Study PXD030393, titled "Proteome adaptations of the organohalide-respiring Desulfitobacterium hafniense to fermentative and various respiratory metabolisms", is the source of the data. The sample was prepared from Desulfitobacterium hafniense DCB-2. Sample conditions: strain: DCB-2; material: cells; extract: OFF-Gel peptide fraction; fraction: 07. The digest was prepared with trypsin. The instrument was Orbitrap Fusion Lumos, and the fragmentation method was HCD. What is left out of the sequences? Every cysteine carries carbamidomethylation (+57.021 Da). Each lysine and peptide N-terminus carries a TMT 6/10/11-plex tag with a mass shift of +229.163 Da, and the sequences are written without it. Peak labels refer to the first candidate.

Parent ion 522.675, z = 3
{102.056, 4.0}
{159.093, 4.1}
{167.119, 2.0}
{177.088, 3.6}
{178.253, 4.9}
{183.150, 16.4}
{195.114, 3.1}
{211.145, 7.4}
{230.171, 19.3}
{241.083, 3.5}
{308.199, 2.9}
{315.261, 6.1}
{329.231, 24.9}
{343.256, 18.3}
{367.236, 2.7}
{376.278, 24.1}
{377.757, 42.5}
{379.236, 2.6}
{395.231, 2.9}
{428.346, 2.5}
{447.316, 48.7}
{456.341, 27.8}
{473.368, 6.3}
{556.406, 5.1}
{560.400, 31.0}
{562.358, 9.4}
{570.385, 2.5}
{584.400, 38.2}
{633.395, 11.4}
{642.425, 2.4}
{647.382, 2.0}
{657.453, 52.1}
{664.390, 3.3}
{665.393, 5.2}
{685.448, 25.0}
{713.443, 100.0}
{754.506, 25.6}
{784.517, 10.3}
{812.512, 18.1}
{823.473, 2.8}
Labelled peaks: 376.278 (y1 +K), 447.316 (y2 +A), 560.400 (y3 +L), 657.453 (y4 +P), 329.231 (y4(2+)), 754.506 (y5 +P), 377.757 (y5(2+)), 343.256 (b1 +L), 456.341 (b2 +L), 584.400 (b3 +Q), 713.443 (b4 +E), 812.512 (b5 +V), 315.261 (a1), 428.346 (a2), 556.406 (a3), 685.448 (a4), 784.517 (a5), 167.119 (internal PP-CO), 183.150 (internal PL-CO), 195.114 (internal PP), 211.145 (internal PL), 308.199 (internal PPL), 379.236 (internal PPLA), 102.056 (imm E), 230.171 (intact tag)
Rank 1: LLQEVPPLAK
Conf.: 99%
Molecular formula: C68[13C]8H130N14[15N]2O18 | Explained intensity: 89% | Cleavages seen: 9 of 9 | Organism: Desulfitobacterium hafniense